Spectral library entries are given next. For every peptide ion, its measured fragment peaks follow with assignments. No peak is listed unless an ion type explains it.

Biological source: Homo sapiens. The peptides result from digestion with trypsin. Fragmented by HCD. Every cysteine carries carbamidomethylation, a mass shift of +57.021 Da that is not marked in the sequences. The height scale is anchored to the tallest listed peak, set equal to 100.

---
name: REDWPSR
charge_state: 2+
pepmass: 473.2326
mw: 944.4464
mass: [112.088, 157.109, 158.093, 175.120, 185.093, 286.152, 342.180, 359.207, 383.168, 384.152, 401.180, 464.719, 527.275, 528.265, 545.286, 570.230, 587.262, 660.311, 743.356, 753.333, 771.341, 789.364]
height: [4, 8, 9, 42, 2, 9, 9, 5, 3, 24, 100, 4, 9, 5, 91, 4, 22, 4, 3, 8, 8, 3]
ann: ["imm(R-NH3)", "y1-H2O+", "y1-NH3+", "y1+", "internal PS", "b2+", "y3-NH3+", "y3+", "b3-H2O+", "b3-NH3+", "b3+", "prec-NH3++", "y4-H2O+", "y4-NH3+", "y4+", "b4-NH3+", "b4+", "y5+", "a6+", "b6-H2O+", "b6+", "y6+"]
Est. probability: 99%

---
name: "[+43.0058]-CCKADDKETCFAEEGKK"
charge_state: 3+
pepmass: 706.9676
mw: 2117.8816
mass: [129.102, 130.086, 133.043, 147.113, 176.049, 204.044, 315.166, 332.229, 461.271, 508.185, 590.310, 661.353, 663.823, 678.235, 701.292, 721.335, 778.851, 808.419, 814.365, 878.415, 878.915, 949.917, 958.430, 968.449, 1069.498, 1198.539]
height: [100, 17, 41, 30, 28, 37, 10, 26, 21, 10, 17, 36, 9, 11, 23, 11, 10, 44, 34, 11, 14, 11, 20, 39, 46, 26]
ann: ["y1-H2O+", "y1-NH3+", "imm(C(cam))", "y1+", "a1+", "b1+", "internal KAD", "y3+", "y4+", "internal CFAE", "y5+", "y6+", "y11++", "b5+", "prec-NH3+++", "y12++", "y13++", "y7+", "y14++", "y15++", "y15++ 13C", "y16-NH3++", "y16++", "y8+", "y9+", "y10+"]
Est. probability: 99%